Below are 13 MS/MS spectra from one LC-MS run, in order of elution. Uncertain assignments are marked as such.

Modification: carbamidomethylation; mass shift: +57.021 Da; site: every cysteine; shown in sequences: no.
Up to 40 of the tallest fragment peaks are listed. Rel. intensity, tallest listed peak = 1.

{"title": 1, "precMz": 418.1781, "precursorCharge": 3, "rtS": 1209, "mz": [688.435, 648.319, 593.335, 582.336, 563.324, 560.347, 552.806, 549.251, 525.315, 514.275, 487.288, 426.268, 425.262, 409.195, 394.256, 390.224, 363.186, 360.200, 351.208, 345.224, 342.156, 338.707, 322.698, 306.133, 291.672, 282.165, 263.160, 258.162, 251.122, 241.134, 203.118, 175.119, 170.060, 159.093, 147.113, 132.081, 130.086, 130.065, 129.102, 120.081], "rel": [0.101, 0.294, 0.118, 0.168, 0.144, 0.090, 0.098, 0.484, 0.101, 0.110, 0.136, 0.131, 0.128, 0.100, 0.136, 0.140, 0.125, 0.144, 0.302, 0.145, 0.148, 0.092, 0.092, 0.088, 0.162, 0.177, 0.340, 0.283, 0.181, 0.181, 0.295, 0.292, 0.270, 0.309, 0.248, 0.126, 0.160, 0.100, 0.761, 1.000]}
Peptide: HGFMGESM(+15.99)ANR
Confidence: 60%
Next best: HGFM(+15.99)GESMANR (25%)
The doubt is over which residue is modified.
Measured neutral mass: 1251.512 Da
Annotation, taking the likeliest candidate:
120.08: immonium F
175.12: y1
342.16: b3
360.20: y3

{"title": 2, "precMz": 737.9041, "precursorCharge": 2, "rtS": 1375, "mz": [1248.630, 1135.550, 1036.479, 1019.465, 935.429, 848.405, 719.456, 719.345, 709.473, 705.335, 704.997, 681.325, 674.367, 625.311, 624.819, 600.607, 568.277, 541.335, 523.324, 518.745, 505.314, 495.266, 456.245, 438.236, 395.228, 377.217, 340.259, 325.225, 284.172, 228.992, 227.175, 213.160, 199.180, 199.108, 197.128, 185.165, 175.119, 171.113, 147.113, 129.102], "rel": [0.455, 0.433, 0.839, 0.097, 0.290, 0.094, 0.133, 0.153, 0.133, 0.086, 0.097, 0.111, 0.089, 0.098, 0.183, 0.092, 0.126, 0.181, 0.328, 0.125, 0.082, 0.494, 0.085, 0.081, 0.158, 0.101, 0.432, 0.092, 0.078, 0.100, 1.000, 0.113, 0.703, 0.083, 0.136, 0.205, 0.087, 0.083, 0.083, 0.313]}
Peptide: LILVTSESHPNHK
Confidence: 99%
Calculated mass: 1473.7940 Da
Error: -0.2 ppm
Bond coverage: 8 of 12
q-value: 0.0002
Measured neutral mass: 1473.794 Da
Annotation:
129.10: y1-H2O
147.11: y1
185.17: internal LV-CO
199.18: a2
213.16: internal LV
227.18: b2
284.17: y2
340.26: b3
495.27: y4
518.75: y9²⁺
568.28: y10²⁺
624.82: y11²⁺
848.41: y7
935.43: y8
1036.48: y9
1135.55: y10
1248.63: y11

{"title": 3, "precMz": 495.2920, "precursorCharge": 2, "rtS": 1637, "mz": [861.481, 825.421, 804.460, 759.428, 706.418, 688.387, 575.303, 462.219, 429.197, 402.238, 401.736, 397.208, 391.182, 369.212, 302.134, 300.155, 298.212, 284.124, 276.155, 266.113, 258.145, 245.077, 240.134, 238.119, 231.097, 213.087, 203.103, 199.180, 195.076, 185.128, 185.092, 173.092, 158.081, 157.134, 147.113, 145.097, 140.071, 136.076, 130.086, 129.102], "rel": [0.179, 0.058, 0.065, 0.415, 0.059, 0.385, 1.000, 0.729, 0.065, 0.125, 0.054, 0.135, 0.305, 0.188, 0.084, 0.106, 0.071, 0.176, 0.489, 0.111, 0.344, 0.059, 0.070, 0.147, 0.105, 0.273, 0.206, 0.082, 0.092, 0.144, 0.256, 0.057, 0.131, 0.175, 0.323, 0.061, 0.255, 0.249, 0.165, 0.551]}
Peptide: KGWTTLGVK
Confidence: 90%
Calculated mass: 988.5706 Da
Error: -1.1 ppm
Bond coverage: 3 of 8
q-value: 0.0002
Measured neutral mass: 988.569 Da
Annotation:
129.10: y1-H2O
130.09: y1-NH3
147.11: y1
804.46: y7
861.48: y8
Likely interfering peptide: ETALLADEK, charge 2, m/z 495.26; its peaks: b2 231.10, y2 276.16, b3 302.13, y3 391.18, y4 462.22, y5 575.30, y6 688.39, y7 759.43

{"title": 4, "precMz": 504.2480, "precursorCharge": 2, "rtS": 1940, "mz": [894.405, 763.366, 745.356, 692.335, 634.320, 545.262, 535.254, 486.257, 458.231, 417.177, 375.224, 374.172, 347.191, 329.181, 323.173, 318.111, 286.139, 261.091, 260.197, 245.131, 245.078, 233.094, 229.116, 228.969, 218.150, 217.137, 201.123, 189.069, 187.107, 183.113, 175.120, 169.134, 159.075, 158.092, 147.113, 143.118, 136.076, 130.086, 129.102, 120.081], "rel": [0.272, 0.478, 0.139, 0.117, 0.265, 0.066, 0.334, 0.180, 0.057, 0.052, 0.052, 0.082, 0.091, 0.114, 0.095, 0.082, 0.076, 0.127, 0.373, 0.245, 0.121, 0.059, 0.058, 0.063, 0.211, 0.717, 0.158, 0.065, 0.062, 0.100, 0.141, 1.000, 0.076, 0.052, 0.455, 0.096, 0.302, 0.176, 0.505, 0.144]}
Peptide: LMEVGMEAK
Confidence: 99%
Calculated mass: 1006.4827 Da
Error: -1.3 ppm
Bond coverage: 7 of 8
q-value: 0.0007
Measured neutral mass: 1006.481 Da
Annotation:
129.10: y1-H2O
130.09: y1-NH3
147.11: y1
189.07: internal GM
201.12: y2-NH3
217.14: a2
218.15: y2
229.12: internal EV
233.09: internal ME-CO
245.13: b2
261.09: internal ME
286.14: internal EVG
318.11: internal GME
329.18: y3-H2O
347.19: y3
374.17: b3
417.18: internal MEVG
535.25: y5
634.32: y6
745.36: y7-H2O
763.37: y7
894.41: y8

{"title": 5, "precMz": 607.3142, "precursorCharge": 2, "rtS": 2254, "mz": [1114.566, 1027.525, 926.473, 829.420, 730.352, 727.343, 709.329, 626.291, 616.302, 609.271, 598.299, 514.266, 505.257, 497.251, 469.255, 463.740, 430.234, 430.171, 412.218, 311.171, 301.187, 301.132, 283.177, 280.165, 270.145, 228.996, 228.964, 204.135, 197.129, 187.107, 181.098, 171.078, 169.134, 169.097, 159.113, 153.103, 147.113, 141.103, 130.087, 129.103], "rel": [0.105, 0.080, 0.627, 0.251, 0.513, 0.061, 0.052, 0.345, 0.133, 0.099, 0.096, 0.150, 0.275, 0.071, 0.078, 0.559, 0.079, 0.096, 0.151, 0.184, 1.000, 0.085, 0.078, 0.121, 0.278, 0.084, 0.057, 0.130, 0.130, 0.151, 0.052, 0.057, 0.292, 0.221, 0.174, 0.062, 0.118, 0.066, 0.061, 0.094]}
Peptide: VSTPVNWEPGK
Confidence: 99%
Calculated mass: 1212.6139 Da
Error: -0.0 ppm
Bond coverage: 10 of 10
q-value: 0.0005
Measured neutral mass: 1212.614 Da
Annotation:
129.10: y1-H2O
130.09: y1-NH3
147.11: y1
159.11: a2
169.10: b2-H2O
169.13: internal PV-CO
187.11: b2
197.13: internal PV
204.14: y2
270.15: b3-H2O
283.18: y3-H2O
301.13: internal NW
301.19: y3
311.17: internal PVN
412.22: y4-H2O
430.17: internal NWE
430.23: y4
463.74: y8²⁺
497.25: internal PVNW
505.26: y9-H2O²⁺
514.27: y9²⁺
598.30: prec-H2O²⁺
616.30: y5
626.29: internal PVNWE
730.35: y6
829.42: y7
926.47: y8
1027.53: y9
1114.57: y10

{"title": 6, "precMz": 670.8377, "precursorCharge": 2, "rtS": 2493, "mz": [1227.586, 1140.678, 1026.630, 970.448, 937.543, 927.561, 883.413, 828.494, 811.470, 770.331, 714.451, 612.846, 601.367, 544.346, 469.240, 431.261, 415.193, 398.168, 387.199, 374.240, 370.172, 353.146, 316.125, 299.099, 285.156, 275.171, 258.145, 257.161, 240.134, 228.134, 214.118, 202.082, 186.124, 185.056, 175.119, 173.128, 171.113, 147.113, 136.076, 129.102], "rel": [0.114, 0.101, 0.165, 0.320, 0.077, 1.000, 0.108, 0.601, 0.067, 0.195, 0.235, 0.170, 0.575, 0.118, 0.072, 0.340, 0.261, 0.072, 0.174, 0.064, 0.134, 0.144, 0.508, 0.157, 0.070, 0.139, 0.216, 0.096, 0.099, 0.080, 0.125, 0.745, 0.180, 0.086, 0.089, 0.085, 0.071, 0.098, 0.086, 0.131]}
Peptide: IGSISLSYESER
Confidence: 99%
Calculated mass: 1339.6620 Da
Error: -0.8 ppm
Bond coverage: 7 of 11
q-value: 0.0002
Measured neutral mass: 1339.661 Da
Annotation:
136.08: immonium Y
171.11: b2
175.12: y1
240.13: b3-H2O
258.15: b3
770.33: y6
883.41: y7
970.45: y8
1227.59: y11

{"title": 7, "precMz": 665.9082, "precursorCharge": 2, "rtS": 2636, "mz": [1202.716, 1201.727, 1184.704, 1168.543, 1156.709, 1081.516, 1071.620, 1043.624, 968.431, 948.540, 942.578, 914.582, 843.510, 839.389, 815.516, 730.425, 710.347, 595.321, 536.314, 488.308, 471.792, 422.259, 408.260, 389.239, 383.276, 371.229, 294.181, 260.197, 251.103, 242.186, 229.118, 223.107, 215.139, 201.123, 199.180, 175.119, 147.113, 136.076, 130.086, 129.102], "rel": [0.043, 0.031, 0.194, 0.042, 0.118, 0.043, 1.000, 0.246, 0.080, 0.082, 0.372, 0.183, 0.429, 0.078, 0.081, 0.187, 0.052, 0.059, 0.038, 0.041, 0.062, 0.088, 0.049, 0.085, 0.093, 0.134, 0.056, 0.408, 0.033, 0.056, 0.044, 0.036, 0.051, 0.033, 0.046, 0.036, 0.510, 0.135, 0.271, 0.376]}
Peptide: ILRPSYLVELK
Confidence: 99%
Calculated mass: 1329.8020 Da
Error: -0.1 ppm
Bond coverage: 6 of 10
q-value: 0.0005
Measured neutral mass: 1329.802 Da
Annotation:
129.10: y1-H2O
130.09: y1-NH3
136.08: immonium Y
147.11: y1
199.18: a2
201.12: internal VE-CO
223.11: internal SY-CO
229.12: internal VE
242.19: y2-H2O
251.10: internal SY
260.20: y2
371.23: y3-H2O
383.28: b3
389.24: y3
422.26: b7²⁺
471.79: b8²⁺
488.31: y4
536.31: b9²⁺
730.43: b6
815.52: a7
843.51: b7
914.58: a8
942.58: b8
948.54: y8
1043.62: a9
1071.62: b9
1156.71: a10
1184.70: b10

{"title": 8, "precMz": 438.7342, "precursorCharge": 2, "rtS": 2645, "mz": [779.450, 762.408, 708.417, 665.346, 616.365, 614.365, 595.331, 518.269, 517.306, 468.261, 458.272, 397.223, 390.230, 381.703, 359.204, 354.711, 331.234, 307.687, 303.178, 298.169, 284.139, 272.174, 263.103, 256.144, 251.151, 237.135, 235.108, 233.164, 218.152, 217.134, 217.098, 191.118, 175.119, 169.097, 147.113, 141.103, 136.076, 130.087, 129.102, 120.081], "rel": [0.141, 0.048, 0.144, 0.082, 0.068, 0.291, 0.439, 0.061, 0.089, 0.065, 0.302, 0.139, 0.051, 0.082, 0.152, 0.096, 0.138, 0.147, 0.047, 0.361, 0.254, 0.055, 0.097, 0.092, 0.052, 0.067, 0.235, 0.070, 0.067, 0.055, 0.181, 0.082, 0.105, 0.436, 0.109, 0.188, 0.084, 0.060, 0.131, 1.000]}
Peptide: FDPWLAK
Confidence: 95%
Calculated mass: 875.4541 Da
Error: -0.3 ppm
Bond coverage: 4 of 6
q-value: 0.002
Measured neutral mass: 875.454 Da
Annotation:
120.08: immonium F
129.10: y1-H2O
130.09: y1-NH3
147.11: y1
218.15: y2
235.11: a2
263.10: b2
307.69: y5²⁺
331.23: y3
397.22: internal PWL
468.26: internal PWLA
614.37: y5

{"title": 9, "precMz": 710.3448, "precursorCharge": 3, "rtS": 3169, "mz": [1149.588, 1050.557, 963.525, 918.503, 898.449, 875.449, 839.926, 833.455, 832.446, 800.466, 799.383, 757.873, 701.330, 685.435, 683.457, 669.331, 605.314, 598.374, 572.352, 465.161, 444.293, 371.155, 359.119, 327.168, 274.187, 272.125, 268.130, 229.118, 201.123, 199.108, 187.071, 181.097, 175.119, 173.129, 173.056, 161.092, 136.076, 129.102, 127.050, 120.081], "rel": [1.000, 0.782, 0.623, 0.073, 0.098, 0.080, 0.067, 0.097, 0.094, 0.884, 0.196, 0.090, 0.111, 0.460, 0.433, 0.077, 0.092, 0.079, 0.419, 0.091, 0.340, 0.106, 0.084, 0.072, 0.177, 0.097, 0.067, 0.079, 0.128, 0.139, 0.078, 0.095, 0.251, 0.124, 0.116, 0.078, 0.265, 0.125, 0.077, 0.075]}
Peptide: TSQADLLFAM(+15.99)HVGHGEFPR
Confidence: 60%
Measured neutral mass: 2128.013 Da
Annotation:
120.08: immonium F
161.09: a2
175.12: y1
371.16: b4-NH3
605.31: y5
799.38: y7
898.45: y8

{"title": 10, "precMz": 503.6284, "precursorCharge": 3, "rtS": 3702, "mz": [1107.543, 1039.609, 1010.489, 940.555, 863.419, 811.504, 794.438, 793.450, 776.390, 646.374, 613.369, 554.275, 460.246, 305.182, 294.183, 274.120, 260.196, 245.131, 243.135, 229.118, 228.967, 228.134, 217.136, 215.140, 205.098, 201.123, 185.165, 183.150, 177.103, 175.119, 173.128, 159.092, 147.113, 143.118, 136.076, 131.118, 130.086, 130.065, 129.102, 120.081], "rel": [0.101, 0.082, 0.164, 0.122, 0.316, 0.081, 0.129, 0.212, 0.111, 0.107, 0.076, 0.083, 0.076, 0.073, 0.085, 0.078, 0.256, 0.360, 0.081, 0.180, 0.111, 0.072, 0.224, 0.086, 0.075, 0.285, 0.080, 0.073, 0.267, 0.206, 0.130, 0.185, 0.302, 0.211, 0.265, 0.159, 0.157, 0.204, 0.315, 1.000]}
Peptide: LQDIVELYKIFK
Confidence: 90%
Calculated mass: 1507.8650 Da
Error: -1.1 ppm
Bond coverage: 5 of 11
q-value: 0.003
Measured neutral mass: 1507.863 Da
Annotation:
120.08: immonium F
129.10: y1-H2O
130.09: y1-NH3
136.08: immonium Y
147.11: y1
294.18: y2
793.45: b7-H2O
794.44: b7-NH3
811.50: y6
940.56: y7
1039.61: y8

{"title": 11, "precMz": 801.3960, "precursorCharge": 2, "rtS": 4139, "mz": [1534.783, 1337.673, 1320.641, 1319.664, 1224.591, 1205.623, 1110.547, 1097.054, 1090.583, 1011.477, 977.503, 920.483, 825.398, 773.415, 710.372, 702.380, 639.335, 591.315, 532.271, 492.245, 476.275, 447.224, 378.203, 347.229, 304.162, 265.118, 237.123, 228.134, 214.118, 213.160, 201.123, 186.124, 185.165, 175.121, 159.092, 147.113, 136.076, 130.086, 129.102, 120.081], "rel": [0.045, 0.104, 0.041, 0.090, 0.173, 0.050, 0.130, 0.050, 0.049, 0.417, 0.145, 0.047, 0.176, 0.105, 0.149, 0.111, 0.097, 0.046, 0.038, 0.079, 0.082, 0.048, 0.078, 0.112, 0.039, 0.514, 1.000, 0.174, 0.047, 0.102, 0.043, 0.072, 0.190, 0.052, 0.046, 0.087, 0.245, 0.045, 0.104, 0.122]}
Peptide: TYLNVWDAYESLK
Confidence: 99%
Calculated mass: 1600.7773 Da
Error: +0.1 ppm
Bond coverage: 10 of 12
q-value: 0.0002
Measured neutral mass: 1600.777 Da
Annotation:
129.10: y1-H2O
130.09: y1-NH3
136.08: immonium Y
147.11: y1
159.09: immonium W
186.12: internal NV-CO
201.12: internal SL
214.12: internal NV
228.13: internal LN
237.12: a2
265.12: b2
347.23: y3
378.20: b3
476.28: y4
492.25: b4
591.32: b5
639.34: y5
710.37: y6
825.40: y7
1011.48: y8
1110.55: y9
1224.59: y10
1319.66: y11-H2O
1320.64: y11-NH3
1337.67: y11

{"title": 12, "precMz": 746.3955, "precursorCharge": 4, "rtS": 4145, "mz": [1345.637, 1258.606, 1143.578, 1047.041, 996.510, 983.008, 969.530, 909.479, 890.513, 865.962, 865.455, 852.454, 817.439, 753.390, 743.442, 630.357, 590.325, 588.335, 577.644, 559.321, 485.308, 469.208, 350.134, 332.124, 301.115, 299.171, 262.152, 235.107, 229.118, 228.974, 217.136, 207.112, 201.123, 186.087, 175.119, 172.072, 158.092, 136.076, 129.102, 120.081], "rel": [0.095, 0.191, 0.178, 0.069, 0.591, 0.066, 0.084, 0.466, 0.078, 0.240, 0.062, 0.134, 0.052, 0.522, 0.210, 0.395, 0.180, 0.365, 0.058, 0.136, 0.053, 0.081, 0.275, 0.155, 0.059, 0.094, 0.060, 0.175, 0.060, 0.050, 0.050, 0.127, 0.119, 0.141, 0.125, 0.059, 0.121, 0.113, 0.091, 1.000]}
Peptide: EVELFKQNVDLHTPSLNQFIAAEAIR
Confidence: 90%
Calculated mass: 2981.5611 Da
Error: -2.7 ppm
Bond coverage: 7 of 25
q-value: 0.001
Measured neutral mass: 2981.553 Da
Annotation:
120.08: immonium F
158.09: y1-NH3
175.12: y1
201.12: a2
229.12: b2
559.32: y5
630.36: y6
743.44: y7
890.51: y8
983.01: b17²⁺
1047.04: b18²⁺

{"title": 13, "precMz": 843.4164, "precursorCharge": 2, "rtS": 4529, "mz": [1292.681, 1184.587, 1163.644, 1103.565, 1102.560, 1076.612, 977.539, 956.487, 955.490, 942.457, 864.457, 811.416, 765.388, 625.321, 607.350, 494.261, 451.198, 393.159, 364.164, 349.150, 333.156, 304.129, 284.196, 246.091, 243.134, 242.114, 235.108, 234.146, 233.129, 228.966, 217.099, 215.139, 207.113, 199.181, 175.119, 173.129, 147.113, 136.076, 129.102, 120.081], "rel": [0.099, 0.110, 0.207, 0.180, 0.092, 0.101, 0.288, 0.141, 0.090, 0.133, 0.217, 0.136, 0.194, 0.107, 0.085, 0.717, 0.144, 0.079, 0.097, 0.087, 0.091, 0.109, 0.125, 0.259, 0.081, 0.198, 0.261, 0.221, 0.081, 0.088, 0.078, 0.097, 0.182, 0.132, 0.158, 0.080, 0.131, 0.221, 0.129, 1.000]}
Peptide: ASTLEELMSVYESVK
Confidence: 90%
Calculated mass: 1684.8230 Da
Error: -2.8 ppm
Bond coverage: 5 of 14
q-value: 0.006
Measured neutral mass: 1684.818 Da
Annotation:
129.10: y1-H2O
136.08: immonium Y
147.11: y1
242.11: b3-H2O
625.32: y5
811.42: y7
942.46: y8
1184.59: y10

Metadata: Sample conditions: organism: Metallosphaera javensis and Candidatus Micrarchaeota ARM-1; material: whole cells; treatment: co-culture with symbiont ARM-1. Digestion of the proteins employed trypsin. Acquired on Orbitrap Exploris 480 with HCD.